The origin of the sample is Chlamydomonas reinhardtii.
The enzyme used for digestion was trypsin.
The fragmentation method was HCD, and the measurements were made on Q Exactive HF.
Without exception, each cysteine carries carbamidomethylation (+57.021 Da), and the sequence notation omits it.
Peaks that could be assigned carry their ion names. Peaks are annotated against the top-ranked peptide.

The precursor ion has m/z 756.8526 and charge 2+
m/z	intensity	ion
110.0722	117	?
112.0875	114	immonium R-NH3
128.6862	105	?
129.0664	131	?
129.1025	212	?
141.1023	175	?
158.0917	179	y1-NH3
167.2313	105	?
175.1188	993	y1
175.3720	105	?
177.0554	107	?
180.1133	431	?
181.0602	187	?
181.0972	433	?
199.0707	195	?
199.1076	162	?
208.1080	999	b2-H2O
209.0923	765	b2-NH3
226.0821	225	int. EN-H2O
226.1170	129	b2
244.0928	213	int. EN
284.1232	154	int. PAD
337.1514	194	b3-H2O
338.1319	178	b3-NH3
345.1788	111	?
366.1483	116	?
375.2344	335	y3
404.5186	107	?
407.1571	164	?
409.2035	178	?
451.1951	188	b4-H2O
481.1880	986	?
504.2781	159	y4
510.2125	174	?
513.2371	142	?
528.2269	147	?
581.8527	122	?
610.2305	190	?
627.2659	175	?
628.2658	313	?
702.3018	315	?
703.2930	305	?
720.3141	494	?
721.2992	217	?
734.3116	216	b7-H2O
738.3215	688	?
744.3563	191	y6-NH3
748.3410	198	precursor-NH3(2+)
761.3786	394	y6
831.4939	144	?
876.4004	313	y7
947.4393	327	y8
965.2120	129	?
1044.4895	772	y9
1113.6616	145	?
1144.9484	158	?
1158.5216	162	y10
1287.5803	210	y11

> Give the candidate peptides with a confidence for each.
QPENPADQEESLR
Posterior probability: 99%

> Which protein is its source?
EF-hand domain-containing protein (CHLRE_03g178350v5, A0A2K3DXK0), residues 83 to 95.

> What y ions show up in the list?
y1, y3, y4, y6, y7, y8, y9, y10 and y11.